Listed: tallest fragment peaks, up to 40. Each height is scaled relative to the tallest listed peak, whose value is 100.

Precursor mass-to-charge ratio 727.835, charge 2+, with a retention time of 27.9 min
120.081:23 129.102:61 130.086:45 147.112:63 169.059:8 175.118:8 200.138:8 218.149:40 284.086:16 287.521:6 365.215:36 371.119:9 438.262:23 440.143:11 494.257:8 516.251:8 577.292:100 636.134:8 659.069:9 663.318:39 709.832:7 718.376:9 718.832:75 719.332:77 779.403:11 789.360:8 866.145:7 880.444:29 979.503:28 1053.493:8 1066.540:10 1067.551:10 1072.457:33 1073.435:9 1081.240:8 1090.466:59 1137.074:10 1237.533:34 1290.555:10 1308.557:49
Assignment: EGDSSVTREEFAK [secure]
Elemental formula: C60H95N17O25 | Calculated mass: 1453.6685 Da | Backbone bonds with an ion: 10 of 12 | Protein match: Sorting nexin-32 (SNX32, Q86XE0) | Position in protein: 106-118 | Taxon: Homo sapiens | Precursor neutral mass: 1453.655 Da | Residues the ladder does not order: G2-D3, R8-E9
Matched peaks: y10++ = 577.292, p-NH3++ = 719.332, p-H2O++ = 718.832, y1 = 147.112, y1-H2O = 129.102, b10 = 1090.466, b12 = 1308.557, y1-NH3 = 130.086, y2 = 218.149, y12++ = 663.318, y3 = 365.215, b11 = 1237.533, b10-H2O = 1072.457, y7 = 880.444, y8 = 979.503, imm F = 120.081, b3-H2O = 284.086, y6 = 779.403, y9 isotope = 1067.551, y9 = 1066.540, b12-H2O = 1290.555, b4-H2O = 371.119, b10-NH3 = 1073.435, y4 = 494.257, b2-H2O = 169.059, y2-H2O = 200.138

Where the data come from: In terms of species, the sample is from Homo sapiens. The method of fragmentation was HCD.